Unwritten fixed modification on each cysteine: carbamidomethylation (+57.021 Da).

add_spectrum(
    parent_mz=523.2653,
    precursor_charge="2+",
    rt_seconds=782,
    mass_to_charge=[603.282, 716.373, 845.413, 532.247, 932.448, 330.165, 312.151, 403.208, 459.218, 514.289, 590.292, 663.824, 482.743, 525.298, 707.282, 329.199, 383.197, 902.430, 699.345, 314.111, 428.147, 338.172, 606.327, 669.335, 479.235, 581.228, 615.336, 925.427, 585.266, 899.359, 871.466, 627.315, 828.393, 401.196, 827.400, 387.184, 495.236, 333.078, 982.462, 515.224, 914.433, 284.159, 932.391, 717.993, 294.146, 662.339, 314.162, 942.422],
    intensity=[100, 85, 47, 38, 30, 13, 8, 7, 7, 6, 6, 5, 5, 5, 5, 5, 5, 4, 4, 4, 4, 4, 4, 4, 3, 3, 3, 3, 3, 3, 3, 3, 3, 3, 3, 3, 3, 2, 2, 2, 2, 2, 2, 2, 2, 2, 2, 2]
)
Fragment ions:
y7 716.373
b3 330.165
b4 401.196
y7-NH3 699.345
b3-H2O 312.151
b4-H2O 383.197
Candidate: ESIAAAQNNK
Confidence in the match: 60%
Precursor neutral mass: 1044.516 Da

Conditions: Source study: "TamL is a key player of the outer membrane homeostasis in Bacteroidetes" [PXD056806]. Taxon: Flavobacterium johnsoniae. Experimental condition: medium: CYE medium. The protease used was trypsin. Data acquired on timsTOF Pro.